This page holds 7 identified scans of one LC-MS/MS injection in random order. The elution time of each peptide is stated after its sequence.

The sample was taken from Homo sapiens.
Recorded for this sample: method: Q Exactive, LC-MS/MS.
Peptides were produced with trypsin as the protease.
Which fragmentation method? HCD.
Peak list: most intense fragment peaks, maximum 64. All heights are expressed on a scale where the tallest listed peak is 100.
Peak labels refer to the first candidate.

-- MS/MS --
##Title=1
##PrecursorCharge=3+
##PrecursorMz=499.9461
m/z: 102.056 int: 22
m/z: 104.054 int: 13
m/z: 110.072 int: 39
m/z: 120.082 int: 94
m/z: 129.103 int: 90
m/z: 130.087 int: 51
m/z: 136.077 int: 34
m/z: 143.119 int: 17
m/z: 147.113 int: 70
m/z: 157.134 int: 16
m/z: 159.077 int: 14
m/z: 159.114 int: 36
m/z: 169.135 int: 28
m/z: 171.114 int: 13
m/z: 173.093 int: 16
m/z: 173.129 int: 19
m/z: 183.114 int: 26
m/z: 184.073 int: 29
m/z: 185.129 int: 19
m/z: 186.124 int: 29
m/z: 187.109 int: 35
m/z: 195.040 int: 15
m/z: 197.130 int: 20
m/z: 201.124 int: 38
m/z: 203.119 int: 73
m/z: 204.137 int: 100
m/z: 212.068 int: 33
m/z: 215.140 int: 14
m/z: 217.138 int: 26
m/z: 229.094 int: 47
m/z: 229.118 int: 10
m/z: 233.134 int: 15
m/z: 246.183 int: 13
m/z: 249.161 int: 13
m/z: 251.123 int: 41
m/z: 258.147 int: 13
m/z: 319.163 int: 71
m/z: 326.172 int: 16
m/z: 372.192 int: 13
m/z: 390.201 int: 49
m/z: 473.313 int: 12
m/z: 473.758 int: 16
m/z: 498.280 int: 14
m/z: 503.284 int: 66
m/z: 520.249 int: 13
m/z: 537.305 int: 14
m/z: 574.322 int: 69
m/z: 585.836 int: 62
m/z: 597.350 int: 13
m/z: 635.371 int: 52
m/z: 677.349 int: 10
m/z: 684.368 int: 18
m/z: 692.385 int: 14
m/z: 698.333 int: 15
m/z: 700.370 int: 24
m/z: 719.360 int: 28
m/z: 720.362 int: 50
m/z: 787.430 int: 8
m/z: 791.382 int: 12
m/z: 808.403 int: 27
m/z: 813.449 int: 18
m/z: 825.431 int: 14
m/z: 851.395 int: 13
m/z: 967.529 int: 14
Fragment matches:
147.113: y1 +K
204.137: y2 +G
319.163: y3 +N[Deamidated]
390.201: y4 +A
503.284: y5 +L
574.322: y6 +A
787.430: y8 +NV
585.836: y12^2
635.371: y13^2 +V
692.385: y14^2 +N
229.094: b2 +NN
825.431: b8
498.280: b10^2 +VA
129.103: y1-H2O
130.087: y1-NH3
186.124: y2-H2O
187.109: y2-NH3
372.192: y4-H2O
212.068: b2-NH3
808.403: b8-NH3
143.119: internal GI-CO
157.134: internal AL-CO
171.114: internal GI
185.129: internal AL
First choice: NNVGRGINVALAN[Deamidated]GK
Conf.: firm, 99%
Elution time: 73.8 minutes

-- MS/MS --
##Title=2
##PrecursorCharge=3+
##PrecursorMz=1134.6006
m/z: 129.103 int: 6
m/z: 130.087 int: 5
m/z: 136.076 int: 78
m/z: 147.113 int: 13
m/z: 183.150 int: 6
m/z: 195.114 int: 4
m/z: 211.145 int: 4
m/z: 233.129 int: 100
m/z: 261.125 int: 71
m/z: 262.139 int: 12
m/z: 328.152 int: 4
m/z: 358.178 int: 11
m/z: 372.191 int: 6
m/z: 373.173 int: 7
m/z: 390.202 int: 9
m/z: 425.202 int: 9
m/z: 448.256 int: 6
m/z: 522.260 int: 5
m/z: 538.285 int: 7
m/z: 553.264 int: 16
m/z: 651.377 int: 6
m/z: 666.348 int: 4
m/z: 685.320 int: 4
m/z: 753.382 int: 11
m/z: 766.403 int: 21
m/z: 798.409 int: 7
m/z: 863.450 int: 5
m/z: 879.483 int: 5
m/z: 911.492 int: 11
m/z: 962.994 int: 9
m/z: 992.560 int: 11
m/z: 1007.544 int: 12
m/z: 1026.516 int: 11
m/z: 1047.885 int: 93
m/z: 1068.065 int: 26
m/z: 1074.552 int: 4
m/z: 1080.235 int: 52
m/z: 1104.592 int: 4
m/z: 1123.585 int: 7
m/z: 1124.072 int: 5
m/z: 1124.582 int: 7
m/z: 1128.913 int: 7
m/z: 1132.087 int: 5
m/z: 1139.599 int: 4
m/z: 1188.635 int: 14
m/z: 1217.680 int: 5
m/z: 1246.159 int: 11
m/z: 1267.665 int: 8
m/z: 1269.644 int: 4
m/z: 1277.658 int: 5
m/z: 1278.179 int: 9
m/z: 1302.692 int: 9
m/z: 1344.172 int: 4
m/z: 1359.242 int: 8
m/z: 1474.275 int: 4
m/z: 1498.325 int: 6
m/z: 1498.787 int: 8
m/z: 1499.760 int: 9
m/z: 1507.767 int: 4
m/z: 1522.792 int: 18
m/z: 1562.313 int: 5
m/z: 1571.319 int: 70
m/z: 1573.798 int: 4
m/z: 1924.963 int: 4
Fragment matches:
147.113: y1 +K
262.139: y2 +D
390.202: y3 +Q
553.264: y4 +Y
666.348: y5 +L
753.382: y6 +S
1924.963: y17
962.994: y17^2
1068.065: y19^2 +PL
1132.087: y20^2 +Q
1188.635: y21^2 +L
1246.159: y22^2 +D
1302.692: y23^2 +L
1359.242: y24^2 +L
1474.275: y26^2 +TE
1522.792: y27^2 +P
1571.319: y28^2 +P
1047.885: y28^3
1080.235: y29^3 +P
261.125: b2 +YP
358.178: b3 +P
685.320: b6 +PTE
798.409: b7 +L
911.492: b8 +L
1026.516: b9 +D
1139.599: b10 +L
1267.665: b11 +Q
129.103: y1-H2O
130.087: y1-NH3
372.191: y3-H2O
373.173: y3-NH3
1123.585: y20-NH3^2
1562.313: b28-NH3^2
233.129: a2
1128.913: precursor-NH3^3
183.150: internal PL-CO
195.114: internal PP
211.145: internal PL
328.152: internal PTE
425.202: internal PPTE
522.260: internal PPPTE
651.377: internal PPTELL
136.076: Imm-Y
First choice: YPPPTELLDLQPLPVSALRNSAFESLYQDK
Conf.: firm, 99%
Elution time: 209.1 minutes

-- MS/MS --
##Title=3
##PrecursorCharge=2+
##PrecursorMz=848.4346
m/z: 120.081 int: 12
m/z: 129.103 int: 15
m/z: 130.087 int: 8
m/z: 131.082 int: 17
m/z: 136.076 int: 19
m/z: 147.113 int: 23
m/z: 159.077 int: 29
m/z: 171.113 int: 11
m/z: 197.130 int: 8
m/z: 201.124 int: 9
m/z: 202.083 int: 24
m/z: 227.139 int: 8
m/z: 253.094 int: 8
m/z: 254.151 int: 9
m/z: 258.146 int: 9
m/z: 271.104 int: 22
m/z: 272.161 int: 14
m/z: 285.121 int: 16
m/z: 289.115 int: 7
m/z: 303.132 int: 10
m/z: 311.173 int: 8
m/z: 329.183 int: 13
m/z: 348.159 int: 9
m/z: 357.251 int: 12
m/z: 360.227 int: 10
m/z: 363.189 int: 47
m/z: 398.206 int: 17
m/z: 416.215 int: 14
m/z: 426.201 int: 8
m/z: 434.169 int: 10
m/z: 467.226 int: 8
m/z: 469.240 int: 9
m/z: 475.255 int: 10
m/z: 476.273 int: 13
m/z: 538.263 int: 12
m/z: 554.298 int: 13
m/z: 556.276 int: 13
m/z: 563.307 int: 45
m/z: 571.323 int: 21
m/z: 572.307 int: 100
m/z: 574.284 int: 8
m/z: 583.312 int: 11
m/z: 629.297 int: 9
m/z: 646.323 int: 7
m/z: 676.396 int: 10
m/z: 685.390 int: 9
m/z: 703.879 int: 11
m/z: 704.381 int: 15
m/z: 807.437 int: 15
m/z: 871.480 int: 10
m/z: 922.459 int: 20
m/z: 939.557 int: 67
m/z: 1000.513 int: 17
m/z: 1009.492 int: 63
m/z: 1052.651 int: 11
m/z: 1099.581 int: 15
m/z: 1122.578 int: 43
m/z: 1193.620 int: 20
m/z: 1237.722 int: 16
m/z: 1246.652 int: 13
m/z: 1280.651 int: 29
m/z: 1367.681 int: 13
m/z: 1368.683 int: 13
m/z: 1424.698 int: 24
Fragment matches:
147.113: y1 +K
363.189: y3 +SE
476.273: y4 +I
563.307: y5 +S
676.396: y6 +I
807.437: y7 +M
922.459: y8 +D
1009.492: y9 +S
1122.578: y10 +L
1193.620: y11 +A
1280.651: y12 +S
1367.681: y13 +S
1424.698: y14 +G
159.077: b2 +SA
272.161: b3 +L
329.183: b4 +G
416.215: b5 +S
574.284: b7 +SA
129.103: y1-H2O
130.087: y1-NH3
258.146: y2-H2O
254.151: b3-H2O
311.173: b4-H2O
398.206: b5-H2O
556.276: b7-H2O
131.082: a2
171.113: internal LG
201.124: internal LS
303.132: internal GSSA
1368.683: y13 isotope
First choice: SALGSSALSDMISISEK
Conf.: firm, 99%
Elution time: 170.7 minutes

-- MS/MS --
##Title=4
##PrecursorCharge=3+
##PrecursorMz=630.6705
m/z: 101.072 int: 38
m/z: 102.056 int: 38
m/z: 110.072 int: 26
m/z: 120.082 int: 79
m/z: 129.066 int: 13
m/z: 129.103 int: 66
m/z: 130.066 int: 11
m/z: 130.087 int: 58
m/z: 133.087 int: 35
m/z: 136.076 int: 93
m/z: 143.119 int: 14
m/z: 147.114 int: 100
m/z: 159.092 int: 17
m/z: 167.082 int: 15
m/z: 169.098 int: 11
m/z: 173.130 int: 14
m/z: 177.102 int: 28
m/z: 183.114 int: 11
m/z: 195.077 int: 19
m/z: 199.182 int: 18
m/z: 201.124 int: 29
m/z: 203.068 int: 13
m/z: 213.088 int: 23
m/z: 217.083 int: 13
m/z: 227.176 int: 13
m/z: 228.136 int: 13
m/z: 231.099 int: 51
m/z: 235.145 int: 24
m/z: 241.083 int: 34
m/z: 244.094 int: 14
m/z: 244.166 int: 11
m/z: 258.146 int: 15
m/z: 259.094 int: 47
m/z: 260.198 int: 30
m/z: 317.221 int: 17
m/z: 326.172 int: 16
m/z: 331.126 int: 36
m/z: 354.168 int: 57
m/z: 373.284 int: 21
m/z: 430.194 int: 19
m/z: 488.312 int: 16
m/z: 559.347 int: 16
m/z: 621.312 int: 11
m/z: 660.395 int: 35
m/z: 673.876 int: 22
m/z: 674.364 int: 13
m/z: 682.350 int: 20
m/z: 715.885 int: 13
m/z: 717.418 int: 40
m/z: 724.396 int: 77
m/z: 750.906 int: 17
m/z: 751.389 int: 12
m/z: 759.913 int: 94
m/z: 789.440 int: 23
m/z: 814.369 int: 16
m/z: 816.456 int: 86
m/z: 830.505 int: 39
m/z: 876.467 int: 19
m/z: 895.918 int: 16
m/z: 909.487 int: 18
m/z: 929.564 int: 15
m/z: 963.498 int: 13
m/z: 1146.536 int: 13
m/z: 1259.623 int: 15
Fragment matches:
147.114: y1 +K
260.198: y2 +L
373.284: y3 +L
488.312: y4 +D
559.347: y5 +A
660.395: y6 +T
789.440: y7 +E
876.467: y8 +S
963.498: y9 +S
673.876: y12^2 +RLN
724.396: y13^2 +T
759.913: y14^2 +A
816.456: y15^2 +L
259.094: b2 +EE
129.103: y1-H2O
130.087: y1-NH3
715.885: y13-NH3^2
750.906: y14-H2O^2
241.083: b2-H2O
354.168: b3-H2O
682.350: b6-H2O
909.487: b8-H2O
102.056: a1
231.099: a2
199.182: internal LL-CO
217.083: internal SE
227.176: internal LL
228.136: internal LN
First choice: EELATRLNSSETADLLK
Conf.: firm, 99%
Elution time: 118.3 minutes

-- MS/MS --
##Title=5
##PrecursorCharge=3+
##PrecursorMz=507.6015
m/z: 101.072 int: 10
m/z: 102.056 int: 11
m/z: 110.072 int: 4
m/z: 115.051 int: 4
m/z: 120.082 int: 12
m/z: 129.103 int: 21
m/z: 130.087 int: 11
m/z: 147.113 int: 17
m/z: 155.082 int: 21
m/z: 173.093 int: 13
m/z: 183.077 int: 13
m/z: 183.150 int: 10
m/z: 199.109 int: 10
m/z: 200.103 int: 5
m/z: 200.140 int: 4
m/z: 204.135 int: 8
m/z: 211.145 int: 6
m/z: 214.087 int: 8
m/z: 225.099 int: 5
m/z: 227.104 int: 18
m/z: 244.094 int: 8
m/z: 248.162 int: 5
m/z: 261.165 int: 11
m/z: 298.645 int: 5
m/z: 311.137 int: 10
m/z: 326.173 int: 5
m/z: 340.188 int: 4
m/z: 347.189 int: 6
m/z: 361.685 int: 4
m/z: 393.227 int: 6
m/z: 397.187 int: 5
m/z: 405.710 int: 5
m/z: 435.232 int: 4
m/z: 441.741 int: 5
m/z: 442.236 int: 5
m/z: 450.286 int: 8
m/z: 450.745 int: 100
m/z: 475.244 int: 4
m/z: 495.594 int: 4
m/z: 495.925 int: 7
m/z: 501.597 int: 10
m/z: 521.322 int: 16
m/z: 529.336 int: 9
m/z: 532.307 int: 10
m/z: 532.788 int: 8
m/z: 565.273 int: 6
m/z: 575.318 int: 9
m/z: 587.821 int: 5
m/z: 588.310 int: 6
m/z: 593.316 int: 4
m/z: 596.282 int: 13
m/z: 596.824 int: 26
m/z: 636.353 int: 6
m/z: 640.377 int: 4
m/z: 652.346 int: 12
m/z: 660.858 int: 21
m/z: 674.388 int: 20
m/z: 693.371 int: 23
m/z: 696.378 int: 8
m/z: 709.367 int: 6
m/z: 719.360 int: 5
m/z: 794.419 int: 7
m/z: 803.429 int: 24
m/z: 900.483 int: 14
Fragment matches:
147.113: y1 +K
450.286: y3 +FR
521.322: y4 +A
261.165: y4^2
636.353: y5 +D
693.371: y6 +G
347.189: y6^2
794.419: y7 +T
532.307: y9^2 +RL
596.824: y10^2 +E
660.858: y11^2 +Q
696.378: y12^2 +A
129.103: y1-H2O
130.087: y1-NH3
587.821: y10-H2O^2
588.310: y10-NH3^2
652.346: y11-NH3^2
183.077: b2-H2O
311.137: b3-H2O
596.282: b5-H2O
298.645: b5-H2O^2
709.367: b6-H2O
405.710: b7-H2O^2
102.056: a1
173.093: a2
501.597: precursor-H2O^3
200.103: internal AQ
244.094: internal GDA
101.072: Imm-Q
120.082: Imm-F
First choice: EAQERLTGDAFRK
Conf.: firm, 99%
Elution time: 44.6 minutes

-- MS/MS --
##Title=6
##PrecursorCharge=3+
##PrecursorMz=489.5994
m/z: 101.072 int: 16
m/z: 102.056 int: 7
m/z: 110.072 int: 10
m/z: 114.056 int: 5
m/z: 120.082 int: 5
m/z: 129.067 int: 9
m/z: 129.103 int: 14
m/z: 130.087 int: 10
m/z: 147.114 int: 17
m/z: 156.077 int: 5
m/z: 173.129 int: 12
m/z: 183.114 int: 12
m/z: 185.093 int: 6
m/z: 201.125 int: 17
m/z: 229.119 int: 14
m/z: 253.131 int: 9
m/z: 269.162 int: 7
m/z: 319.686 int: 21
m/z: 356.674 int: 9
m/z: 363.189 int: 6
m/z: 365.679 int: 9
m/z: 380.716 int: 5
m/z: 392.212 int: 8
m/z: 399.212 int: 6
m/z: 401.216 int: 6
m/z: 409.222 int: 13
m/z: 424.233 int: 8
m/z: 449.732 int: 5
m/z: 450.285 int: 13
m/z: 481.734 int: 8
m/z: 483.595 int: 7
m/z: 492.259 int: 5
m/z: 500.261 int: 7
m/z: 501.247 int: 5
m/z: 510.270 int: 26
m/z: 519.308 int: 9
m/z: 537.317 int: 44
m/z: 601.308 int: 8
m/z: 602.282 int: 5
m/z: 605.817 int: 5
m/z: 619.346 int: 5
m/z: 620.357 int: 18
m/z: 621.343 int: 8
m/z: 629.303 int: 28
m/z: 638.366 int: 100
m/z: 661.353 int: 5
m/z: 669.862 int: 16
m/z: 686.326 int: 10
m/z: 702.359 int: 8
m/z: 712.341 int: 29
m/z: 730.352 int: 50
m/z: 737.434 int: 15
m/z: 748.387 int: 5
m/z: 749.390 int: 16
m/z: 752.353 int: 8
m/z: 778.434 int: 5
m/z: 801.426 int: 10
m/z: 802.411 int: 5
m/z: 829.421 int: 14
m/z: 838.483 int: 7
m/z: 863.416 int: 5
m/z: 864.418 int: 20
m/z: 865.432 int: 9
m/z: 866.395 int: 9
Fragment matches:
147.114: y1 +K
450.285: y3 +FR
537.317: y4 +S
269.162: y4^2
638.366: y5 +T
319.686: y5^2
737.434: y6 +V
838.483: y7 +T
669.862: y11^2
129.067: b2 +GA
399.212: b4 +NR
500.261: b5 +T
629.303: b6 +E
730.352: b7 +T
365.679: b7^2
829.421: b8 +V
129.103: y1-H2O
130.087: y1-NH3
519.308: y4-H2O
620.357: y5-H2O
621.343: y5-NH3
661.353: y11-NH3^2
712.341: b7-H2O
356.674: b7-H2O^2
101.072: a2
601.308: a6
702.359: a7
801.426: a8
483.595: precursor-H2O^3
173.129: internal TV-CO
183.114: internal TV-H2O
201.125: internal TV
492.259: internal TSFR
501.247: internal NRTE
102.056: Imm-E
120.082: Imm-F
First choice: GANRTETVTSFRK
Conf.: firm, 99%
Elution time: 34.2 minutes

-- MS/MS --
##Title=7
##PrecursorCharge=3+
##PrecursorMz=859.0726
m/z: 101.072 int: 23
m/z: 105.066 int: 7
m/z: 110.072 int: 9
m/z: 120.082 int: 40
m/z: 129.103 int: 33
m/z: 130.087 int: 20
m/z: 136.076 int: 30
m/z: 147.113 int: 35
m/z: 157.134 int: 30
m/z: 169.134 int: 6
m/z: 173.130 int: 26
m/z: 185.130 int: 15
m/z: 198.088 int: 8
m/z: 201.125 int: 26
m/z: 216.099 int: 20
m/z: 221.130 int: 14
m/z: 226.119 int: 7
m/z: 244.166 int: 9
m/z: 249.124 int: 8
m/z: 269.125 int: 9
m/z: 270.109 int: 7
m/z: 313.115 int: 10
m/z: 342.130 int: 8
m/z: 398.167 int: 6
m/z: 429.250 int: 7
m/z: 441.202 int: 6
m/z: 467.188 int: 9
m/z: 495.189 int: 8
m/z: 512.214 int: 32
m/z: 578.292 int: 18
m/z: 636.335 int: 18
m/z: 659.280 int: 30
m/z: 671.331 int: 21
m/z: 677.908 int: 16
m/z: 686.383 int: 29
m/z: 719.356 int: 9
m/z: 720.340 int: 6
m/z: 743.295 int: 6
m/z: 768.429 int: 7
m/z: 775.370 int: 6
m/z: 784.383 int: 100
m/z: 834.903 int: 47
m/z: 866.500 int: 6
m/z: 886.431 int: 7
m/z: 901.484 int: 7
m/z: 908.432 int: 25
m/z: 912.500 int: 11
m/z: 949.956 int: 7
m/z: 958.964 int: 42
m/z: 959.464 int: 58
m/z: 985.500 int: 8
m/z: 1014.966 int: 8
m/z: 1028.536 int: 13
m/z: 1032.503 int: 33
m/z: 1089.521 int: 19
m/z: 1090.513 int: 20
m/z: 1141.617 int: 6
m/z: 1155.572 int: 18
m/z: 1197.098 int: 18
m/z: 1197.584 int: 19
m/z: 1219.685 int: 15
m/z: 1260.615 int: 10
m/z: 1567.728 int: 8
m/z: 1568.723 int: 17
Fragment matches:
147.113: y1 +K
912.500: y7
1155.572: y10 +GAD
578.292: y10^2
671.331: y11^2 +W
784.383: y13^2 +PE
834.903: y14^2 +T
908.432: y15^2 +F
958.964: y16^2 +T
1032.503: y17^2 +F
1089.521: y18^2 +N
270.109: b3 +[Gln->pyro-Glu]-QAS
398.167: b4 +Q
512.214: b5 +N
659.280: b6 +F
129.103: y1-H2O
130.087: y1-NH3
775.370: y13-H2O^2
949.956: y16-H2O^2
495.189: b5-NH3
743.295: b7-NH3
198.088: internal SQ-H2O
216.099: internal SQ
221.130: internal FT-CO
249.124: internal FT
101.072: Imm-Q
110.072: Imm-H
120.082: Imm-F
959.464: y16^2 isotope
First choice: [Gln->pyro-Glu]-QASQNFTFTPEWGADLRTEHEK
Conf.: firm, 99%
Elution time: 152.1 minutes